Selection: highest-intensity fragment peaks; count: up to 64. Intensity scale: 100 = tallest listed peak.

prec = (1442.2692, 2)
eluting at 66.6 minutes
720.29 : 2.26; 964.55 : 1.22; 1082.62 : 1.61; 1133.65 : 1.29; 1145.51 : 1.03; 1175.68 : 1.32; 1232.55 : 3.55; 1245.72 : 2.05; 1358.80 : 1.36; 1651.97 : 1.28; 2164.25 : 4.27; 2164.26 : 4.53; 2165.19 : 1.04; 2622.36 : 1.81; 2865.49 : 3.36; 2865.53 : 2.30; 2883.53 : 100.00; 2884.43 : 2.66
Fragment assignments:
b(6)+	720.29
y(8)+	964.55
y(20)++	1082.62
b(10)+	1145.51
b(11)+	1232.55
y(11)+	1245.72
y(12)+	1358.80
y(15)+	1651.97
y(20)+	2164.25
b(24)-H2O+	2622.36
precursor+	2883.53
Proposed peptide: TC[Carbamidomethyl]DIETPITNSPPVIAPLPVFYTIPK
How sure: possible, 60%
Could also be: -

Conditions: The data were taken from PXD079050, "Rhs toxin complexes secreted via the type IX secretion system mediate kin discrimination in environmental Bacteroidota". The sample originates from Chryseobacterium nematophagum. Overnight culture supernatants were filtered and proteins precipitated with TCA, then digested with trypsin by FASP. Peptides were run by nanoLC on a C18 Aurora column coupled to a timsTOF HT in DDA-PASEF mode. Proteins were subjected to digestion with trypsin. MS used: timsTOF HT.